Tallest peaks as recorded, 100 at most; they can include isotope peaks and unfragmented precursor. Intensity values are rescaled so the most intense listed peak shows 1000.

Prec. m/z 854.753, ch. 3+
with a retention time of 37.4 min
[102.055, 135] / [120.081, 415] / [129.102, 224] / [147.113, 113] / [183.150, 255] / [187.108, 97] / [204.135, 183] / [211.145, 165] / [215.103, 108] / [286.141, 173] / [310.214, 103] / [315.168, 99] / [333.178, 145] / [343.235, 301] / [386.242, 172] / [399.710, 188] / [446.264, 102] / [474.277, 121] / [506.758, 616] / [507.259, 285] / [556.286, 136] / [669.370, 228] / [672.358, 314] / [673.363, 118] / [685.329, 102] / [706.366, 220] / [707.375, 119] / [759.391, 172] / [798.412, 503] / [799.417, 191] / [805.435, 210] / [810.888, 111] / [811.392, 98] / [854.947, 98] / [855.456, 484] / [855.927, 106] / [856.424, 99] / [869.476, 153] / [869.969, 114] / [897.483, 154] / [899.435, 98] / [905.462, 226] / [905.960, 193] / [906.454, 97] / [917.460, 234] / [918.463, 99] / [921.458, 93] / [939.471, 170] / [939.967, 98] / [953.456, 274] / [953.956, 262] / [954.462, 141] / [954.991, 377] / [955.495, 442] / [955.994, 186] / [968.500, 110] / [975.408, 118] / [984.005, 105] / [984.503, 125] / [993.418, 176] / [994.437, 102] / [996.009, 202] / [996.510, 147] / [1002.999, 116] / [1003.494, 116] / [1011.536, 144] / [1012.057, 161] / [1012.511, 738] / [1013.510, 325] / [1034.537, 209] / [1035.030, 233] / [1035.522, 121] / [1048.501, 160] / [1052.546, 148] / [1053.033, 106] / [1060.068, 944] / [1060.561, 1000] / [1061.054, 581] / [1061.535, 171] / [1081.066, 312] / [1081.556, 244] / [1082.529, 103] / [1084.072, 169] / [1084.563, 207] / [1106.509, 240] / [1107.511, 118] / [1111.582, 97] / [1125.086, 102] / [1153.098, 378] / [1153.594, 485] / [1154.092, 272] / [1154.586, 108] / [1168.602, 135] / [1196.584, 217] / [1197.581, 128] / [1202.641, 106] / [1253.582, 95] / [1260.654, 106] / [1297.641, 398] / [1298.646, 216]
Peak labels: [(120.081, "immonium F"), (129.102, "y1-H2O"), (147.113, "y1"), (343.235, "y3"), (474.277, "y4"), (706.366, "y6"), (707.375, "y6 isotope"), (805.435, "y7"), (968.500, "y8"), (975.408, "b9-H2O"), (993.418, "b9"), (1082.529, "y9"), (1106.509, "b10"), (1107.511, "b10 isotope"), (1196.584, "y10"), (1197.581, "y10 isotope"), (1253.582, "b11")]
Hits:
  TAIKM[Oxidation]DDDSIFINNYVTMMPVK, 99%
Modified residues: oxidation on M5
Theoretical neutral mass: 2561.2216 Da
Matched intensity: 14%
Bond coverage: 11 of 21
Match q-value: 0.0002
Protein match: SUF system FeS cluster assembly SufBD core domain-containing protein (MMP1169, Q6LY24)
Taxon: Methanococcus maripaludis
Neutral mass: 2561.237 Da
Residues the ladder does not order: T1-S9, T17-M18, P20-V21
Probable second peptide in the scan: IGRDGGIEVDVGEPIVVYRETIMGTSPEIEGK [z=4] - y2 204.135, y3 333.178, y4 446.264, b6 556.286, b7 669.370, y6 672.358, y7 759.391, b8 798.412, b9 897.483, y9 917.460, b10 1012.511, y10 1048.501, b11 1111.582, b12 1168.602, b13 1297.641

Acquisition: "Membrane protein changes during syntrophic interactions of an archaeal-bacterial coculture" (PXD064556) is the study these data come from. The study covers Nitratidesulfovibrio vulgaris str. Hildenborough and Methanococcus maripaludis S2. Experimental condition: treatment: monoculture; material: whole cells; medium: CCMA medium, anaerobic, 37 °C; time: stationary phase. enzyme=trypsin. The instrument in this experiment was Orbitrap Exploris 480; ions were fragmented by HCD.